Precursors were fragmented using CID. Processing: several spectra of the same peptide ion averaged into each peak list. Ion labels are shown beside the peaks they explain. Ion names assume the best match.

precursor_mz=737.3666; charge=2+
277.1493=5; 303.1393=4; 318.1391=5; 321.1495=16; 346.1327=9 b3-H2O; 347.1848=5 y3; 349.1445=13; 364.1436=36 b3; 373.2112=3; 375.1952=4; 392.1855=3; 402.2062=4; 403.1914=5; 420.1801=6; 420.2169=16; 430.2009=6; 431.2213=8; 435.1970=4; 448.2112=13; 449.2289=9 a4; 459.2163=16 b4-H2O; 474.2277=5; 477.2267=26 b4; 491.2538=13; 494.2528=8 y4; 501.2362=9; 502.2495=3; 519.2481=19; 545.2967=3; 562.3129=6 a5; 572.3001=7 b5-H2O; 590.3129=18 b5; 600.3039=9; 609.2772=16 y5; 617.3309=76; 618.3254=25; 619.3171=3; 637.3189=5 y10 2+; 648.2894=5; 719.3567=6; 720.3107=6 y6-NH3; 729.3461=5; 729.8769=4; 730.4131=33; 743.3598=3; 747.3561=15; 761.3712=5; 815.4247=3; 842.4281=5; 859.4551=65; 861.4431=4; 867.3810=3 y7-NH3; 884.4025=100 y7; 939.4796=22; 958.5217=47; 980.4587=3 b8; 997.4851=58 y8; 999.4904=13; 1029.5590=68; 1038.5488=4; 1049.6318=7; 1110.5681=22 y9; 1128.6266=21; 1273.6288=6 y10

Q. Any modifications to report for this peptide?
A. No reportable modification.

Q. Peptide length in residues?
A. Length: 12 residues.

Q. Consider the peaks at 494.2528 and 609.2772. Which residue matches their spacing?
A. The observed gap, 115.0244, agrees with the residue mass of aspartate (D), 115.0269.

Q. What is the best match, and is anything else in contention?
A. EAYLIFQDFAEK, almost certain, 99%

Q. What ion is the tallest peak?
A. The peak at m/z 884.4025 is assigned to y7, which represents the last 7 residues (FQDFAEK), charge 1+.

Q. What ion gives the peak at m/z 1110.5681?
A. The signal at m/z 1110.5681 corresponds to y9, namely the last 9 residues (LIFQDFAEK), charge 1+.

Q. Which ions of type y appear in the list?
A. y3, y4, y5, y7, y8, y9 and y10.